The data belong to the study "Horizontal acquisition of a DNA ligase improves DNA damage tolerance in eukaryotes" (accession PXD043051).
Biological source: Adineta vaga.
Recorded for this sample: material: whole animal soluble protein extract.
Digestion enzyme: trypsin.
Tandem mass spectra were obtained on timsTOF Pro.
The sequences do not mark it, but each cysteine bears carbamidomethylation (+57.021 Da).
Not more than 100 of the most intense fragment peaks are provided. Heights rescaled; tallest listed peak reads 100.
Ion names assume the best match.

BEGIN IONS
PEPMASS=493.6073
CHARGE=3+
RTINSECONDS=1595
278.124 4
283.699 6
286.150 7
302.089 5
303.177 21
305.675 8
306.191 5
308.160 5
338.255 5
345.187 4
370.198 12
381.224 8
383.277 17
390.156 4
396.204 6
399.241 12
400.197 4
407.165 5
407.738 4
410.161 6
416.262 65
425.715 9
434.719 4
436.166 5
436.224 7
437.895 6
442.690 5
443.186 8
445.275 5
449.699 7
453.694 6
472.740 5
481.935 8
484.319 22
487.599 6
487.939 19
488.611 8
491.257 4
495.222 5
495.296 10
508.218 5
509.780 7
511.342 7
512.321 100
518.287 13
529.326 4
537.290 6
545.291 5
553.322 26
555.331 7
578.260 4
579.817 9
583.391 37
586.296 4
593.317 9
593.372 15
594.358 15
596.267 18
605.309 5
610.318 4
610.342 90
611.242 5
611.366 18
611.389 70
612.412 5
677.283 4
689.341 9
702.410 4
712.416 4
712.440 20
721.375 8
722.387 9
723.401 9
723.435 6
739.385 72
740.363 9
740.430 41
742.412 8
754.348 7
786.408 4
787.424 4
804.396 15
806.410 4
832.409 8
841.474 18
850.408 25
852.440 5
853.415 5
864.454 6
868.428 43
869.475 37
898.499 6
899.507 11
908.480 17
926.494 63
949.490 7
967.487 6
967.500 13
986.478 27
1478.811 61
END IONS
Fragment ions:
303.18: y2
416.26: y3
553.32: y4
610.34: y5
305.68: y5++
739.39: y6
370.20: y6++
868.43: y7
434.72: y7++
967.50: y8
605.31: y10++
383.28: b3
512.32: b4
611.39: b5
740.43: b6
869.48: b7
926.49: b8
286.15: y2-NH3
399.24: y3-NH3
593.32: y5-NH3
721.38: y6-H2O
850.41: y7-H2O
425.72: y7-H2O++
949.49: y8-H2O
495.30: b4-NH3
593.37: b5-H2O
594.36: b5-NH3
723.40: b6-NH3
852.44: b7-NH3
908.48: b8-H2O
579.82: b10-H2O++
583.39: a5
712.44: a6
841.47: a7
898.50: a8
487.60: precursor-H2O+++
1478.81: precursor
What it could be:
1) RLLEVEEGHLQR - 0.99
Share of listed intensity explained: 69%
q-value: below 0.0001
Residues the ladder does not order: R1-L2, Q11-R12